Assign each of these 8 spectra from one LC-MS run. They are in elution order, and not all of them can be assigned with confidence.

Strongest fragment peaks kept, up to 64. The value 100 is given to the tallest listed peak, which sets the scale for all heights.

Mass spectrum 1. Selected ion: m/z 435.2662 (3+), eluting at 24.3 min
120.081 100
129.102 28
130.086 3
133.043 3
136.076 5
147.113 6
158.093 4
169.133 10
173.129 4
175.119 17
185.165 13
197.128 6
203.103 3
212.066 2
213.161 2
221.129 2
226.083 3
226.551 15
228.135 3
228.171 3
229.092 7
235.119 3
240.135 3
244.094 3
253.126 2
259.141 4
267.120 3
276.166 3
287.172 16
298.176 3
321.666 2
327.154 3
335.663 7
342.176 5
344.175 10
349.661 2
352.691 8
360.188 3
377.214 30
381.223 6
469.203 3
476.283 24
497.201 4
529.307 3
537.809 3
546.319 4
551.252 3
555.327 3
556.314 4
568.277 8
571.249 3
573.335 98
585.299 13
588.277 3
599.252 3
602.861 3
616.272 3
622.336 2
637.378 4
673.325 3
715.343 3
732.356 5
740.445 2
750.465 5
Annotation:
  129.102 y1-18
  130.086 y1-17
  147.113 y1
  185.165 a2
  213.161 b2
  381.223 y3
  537.809 y9-17^2
  546.319 y9^2
  602.861 y10^2
  637.378 y5
  750.465 y6
Peptide candidates:
1. VINNLLQKPHK | probable
Calculated mass: 1302.7772 Da | Mass error: -0.3 ppm | Intensity explained: 14% | Backbone bonds with an ion: 6 of 10 | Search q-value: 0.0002 | Protein: Phosphoribosylglycinamide formyltransferase (purN, H9UES1) | Order taken from the database: N3-L5, Q7-K8, P9-H10
Probably mixed in: VKENNFPVTTR (3+), giving y1 175.119, b2 228.171, y2 276.166, y3 377.214, y4 476.283, y5 573.335, b5 585.299

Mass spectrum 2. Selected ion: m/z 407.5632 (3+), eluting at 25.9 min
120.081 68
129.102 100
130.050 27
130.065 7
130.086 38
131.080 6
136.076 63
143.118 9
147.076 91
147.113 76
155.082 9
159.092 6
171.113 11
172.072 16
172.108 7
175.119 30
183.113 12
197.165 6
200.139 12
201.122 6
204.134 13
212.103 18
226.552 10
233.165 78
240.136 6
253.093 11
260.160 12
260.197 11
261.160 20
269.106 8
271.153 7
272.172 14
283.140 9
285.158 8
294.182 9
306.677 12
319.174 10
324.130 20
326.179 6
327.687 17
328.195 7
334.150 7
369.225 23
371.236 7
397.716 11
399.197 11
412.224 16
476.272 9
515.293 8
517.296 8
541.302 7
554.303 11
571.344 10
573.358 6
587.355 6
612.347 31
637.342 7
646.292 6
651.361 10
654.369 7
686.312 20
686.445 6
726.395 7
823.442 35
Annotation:
  143.118 a2
  171.113 b2
  175.119 y1
  285.158 b3
  306.677 y5^2
  412.224 y7^2
  515.293 y4
  554.303 y10^2
  612.347 y5
  726.395 y6
  823.442 y7
Peptide candidates:
1. LGNIPNPPKDR | secure
Calculated mass: 1219.6673 Da | Mass error: +0.4 ppm | Intensity explained: 15% | Backbone bonds with an ion: 8 of 10 | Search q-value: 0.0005 | Protein: Reverse gyrase (rgy, H9UDK4) | Order taken from the database: P8-D10

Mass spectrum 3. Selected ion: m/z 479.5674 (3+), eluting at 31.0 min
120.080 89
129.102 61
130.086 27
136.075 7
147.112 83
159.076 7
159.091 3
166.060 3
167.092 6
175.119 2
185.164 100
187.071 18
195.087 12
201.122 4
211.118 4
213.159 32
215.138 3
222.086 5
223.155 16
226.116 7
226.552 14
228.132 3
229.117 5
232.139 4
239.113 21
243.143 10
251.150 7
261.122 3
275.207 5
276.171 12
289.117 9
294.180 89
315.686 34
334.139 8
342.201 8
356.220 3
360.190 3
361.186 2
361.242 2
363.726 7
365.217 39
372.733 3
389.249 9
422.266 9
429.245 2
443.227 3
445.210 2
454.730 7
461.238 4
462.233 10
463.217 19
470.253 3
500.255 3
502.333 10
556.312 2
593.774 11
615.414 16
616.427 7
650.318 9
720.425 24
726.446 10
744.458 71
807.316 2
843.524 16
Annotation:
  136.075 imm. Y
  175.119 y1
  223.155 a2
  232.139 y2
  251.150 b2
  315.686 y5^2
  361.186 y3
  454.730 y7^2
  500.255 y4-17
  593.774 y9^2
  650.318 y10^2
  807.316 b6
Peptide candidates:
1. HIYDYDIREGR | probable
Calculated mass: 1435.6844 Da | Mass error: -2.8 ppm | Intensity explained: 10% | Backbone bonds with an ion: 7 of 10 | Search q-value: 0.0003 | Protein: Glycosidase (Ferpe_1926, H9UEN2) | Order taken from the database: Y3-D4, Y5-D6, I7-R8

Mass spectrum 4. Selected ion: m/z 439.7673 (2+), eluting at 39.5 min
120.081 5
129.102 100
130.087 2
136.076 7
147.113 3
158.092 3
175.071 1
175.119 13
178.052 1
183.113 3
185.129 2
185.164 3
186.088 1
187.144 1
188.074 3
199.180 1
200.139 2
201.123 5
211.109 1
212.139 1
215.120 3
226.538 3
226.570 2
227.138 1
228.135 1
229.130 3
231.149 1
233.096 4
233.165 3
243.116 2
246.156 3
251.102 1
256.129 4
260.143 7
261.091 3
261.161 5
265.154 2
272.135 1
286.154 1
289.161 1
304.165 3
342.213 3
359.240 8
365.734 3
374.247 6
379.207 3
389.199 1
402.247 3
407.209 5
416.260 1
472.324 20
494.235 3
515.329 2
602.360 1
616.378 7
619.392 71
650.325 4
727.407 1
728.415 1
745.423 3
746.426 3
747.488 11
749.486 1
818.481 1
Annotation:
  120.081 imm. F
  158.092 y1-17
  175.119 y1
  185.129 internal IA
  229.130 y2-17
  233.165 internal FI-28
  243.116 b2-17
  246.156 y2
  260.143 b2
  261.161 internal FI
  342.213 y3-17
  359.240 y3
  365.734 y6-17^2
  374.247 y6^2
  389.199 b3-18
  407.209 b3
  472.324 y4
  602.360 y5-17
  619.392 y5
  747.488 y6
Peptide candidates:
1. MKFIIAR | secure
Calculated mass: 877.5208 Da | Mass error: -0.8 ppm | Intensity explained: 46% | Backbone bonds with an ion: 6 of 6 | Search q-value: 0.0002 | Protein: Large ribosomal subunit protein uL3 (rplC, H9UD97) | Order taken from the database: none

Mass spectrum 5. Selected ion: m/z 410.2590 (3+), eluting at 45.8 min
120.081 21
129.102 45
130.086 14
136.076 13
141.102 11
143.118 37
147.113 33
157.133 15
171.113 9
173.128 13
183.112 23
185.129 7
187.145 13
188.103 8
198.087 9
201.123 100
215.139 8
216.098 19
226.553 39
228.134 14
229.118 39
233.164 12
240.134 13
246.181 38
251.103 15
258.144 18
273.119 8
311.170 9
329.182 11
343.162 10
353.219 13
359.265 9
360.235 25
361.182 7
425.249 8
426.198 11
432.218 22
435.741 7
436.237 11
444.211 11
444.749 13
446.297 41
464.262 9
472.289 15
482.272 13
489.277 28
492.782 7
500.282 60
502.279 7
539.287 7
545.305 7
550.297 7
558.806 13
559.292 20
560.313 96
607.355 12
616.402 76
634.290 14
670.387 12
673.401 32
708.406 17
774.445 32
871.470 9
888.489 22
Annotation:
  129.102 y1-18
  130.086 y1-17
  147.113 y1
  198.087 internal GGT-18
  215.139 y4-17^2
  216.098 internal GGT
  228.134 internal GLG
  240.134 internal GLS-18
  246.181 y2
  258.144 internal GLS
  273.119 internal GGTG
  329.182 internal GTGL
  359.265 y3
  425.249 b5-18
  446.297 y4
  472.289 a6
  482.272 b6-18
  500.282 b6
  616.402 y6
  670.387 b8
Peptide candidates:
1. KVGGTGLGLSIVK | secure
Calculated mass: 1227.7551 Da | Mass error: +0.1 ppm | Intensity explained: 35% | Backbone bonds with an ion: 7 of 12 | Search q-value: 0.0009 | Protein: histidine kinase (Ferpe_0081, H9U9Q0) | Order taken from the database: K1-G6
Probably mixed in: LDLNTLAEGRK (3+), giving b2 229.118, y3 360.235, y4 489.277, y5 560.313, y6 673.401, y7 774.445, y8 888.489

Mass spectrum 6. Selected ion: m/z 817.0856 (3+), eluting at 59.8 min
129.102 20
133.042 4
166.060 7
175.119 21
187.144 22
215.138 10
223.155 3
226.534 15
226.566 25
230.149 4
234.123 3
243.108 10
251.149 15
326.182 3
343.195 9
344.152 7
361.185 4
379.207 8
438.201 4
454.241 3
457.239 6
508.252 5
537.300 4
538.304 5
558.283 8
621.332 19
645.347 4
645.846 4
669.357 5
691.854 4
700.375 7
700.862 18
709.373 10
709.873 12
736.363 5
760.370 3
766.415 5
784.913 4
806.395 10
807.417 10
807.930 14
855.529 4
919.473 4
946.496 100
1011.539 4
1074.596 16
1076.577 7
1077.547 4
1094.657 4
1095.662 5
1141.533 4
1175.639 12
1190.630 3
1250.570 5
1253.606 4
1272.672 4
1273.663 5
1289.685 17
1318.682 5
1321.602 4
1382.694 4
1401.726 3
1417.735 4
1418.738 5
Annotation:
  129.102 y1-18
  133.042 imm. C(cam)
  806.395 y8
  855.529 b8
  919.473 y9
  1250.570 y13
  1321.602 y14
Peptide candidates:
1. ALKTNTILIC(cam)AGGGC(cam)ISAGEESVK | uncertain

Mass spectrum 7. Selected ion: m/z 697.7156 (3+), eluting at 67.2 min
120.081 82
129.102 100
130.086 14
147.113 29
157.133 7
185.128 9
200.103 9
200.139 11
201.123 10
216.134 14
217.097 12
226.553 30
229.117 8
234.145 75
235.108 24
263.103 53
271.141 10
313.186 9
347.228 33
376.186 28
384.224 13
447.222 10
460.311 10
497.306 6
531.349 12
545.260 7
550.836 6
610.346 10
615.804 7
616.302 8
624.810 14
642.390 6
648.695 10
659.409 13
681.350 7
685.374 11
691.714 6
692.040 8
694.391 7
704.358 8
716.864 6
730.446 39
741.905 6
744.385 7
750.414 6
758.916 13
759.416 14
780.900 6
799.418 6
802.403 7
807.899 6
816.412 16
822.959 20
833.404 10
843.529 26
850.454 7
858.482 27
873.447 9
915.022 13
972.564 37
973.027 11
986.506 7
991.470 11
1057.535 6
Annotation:
  120.081 imm. F
  129.102 y1-18
  130.086 y1-17
  147.113 y1
  157.133 internal LA-28
  185.128 internal LA
  200.103 internal AQ
  200.139 internal AK
  201.123 internal IS
  216.134 y2-18
  229.117 internal DL
  234.145 y2
  235.108 a2
  263.103 b2
  271.141 internal AQA
  313.186 internal LAQ
  347.228 y3
  376.186 b3
  384.224 internal LAQA
  447.222 b4
  460.311 y4
  531.349 y5
  550.836 y10^2
  610.346 y17^3
  615.804 b11-18^2
  616.302 b11-17^2
  624.810 b11^2
  648.695 y18^3
  659.409 y6
  681.350 b12^2
  691.714 parent-18^3
  692.040 parent-17^3
  694.391 y13^2
  704.358 b6
  716.864 b13^2
  730.446 y7
  758.916 y14^2
  759.416 y14^2 isotope
  780.900 b14^2
  807.899 b15-17^2
  816.412 b15^2
  822.959 y15^2
  833.404 b7
  843.529 y8
  858.482 y16^2
  915.022 y17^2
  972.564 y9
  973.027 b18^2
  991.470 b9
Peptide candidates:
1. FDLAKEEGTKELAQAIISK | secure
Calculated mass: 2090.1259 Da | Mass error: -0.5 ppm | Intensity explained: 88% | Backbone bonds with an ion: 17 of 18 | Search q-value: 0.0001 | Protein: Methyl-accepting chemotaxis protein (Ferpe_0367, H9UAG4) | Order taken from the database: G8-T9

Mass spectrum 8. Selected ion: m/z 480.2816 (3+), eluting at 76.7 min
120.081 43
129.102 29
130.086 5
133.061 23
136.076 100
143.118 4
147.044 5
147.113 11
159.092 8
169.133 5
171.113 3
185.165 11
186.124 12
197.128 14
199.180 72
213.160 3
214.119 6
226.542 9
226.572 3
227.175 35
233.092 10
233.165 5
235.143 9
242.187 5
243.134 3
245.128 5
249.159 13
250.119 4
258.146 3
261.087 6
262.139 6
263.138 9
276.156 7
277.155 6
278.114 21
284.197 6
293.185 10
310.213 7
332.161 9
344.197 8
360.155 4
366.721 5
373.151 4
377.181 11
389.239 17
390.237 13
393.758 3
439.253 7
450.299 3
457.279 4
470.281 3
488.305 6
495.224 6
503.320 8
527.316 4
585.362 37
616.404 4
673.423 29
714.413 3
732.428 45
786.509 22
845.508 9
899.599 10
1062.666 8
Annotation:
  129.102 y1-18
  130.086 y1-17
  136.076 imm. Y
  147.113 y1
  250.119 a2
  261.087 b2-17
  262.139 y2
  278.114 b2
  284.197 internal IIG
  360.155 b3-17
  377.181 b3
  390.237 y3
  393.758 y7^2
  450.299 y8^2
  503.320 y4
  616.404 y5
  673.423 y6
  786.509 y7
  899.599 y8
  1062.666 y9
Peptide candidates:
1. YNVYIIGLLKDK | secure
Calculated mass: 1437.8232 Da | Mass error: -0.1 ppm | Intensity explained: 37% | Backbone bonds with an ion: 10 of 11 | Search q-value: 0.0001 | Protein: K+ transport system, NAD-binding component (Ferpe_0050, H9U9L9) | Order taken from the database: Y1-N2
Probably mixed in: LLFPVIEK (2+), giving b2 227.175, y2 276.156, y3 389.239, y4 488.305, y5 585.362, y6 732.428, y7 845.508

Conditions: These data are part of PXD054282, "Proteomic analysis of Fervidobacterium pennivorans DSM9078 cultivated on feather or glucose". Source organism: Fervidobacterium pennivorans DSM 9078. Sample conditions: strain: DSM 9078; genome: CP003260. Digestion protease: trypsin. Instrument | Orbitrap Exploris 480.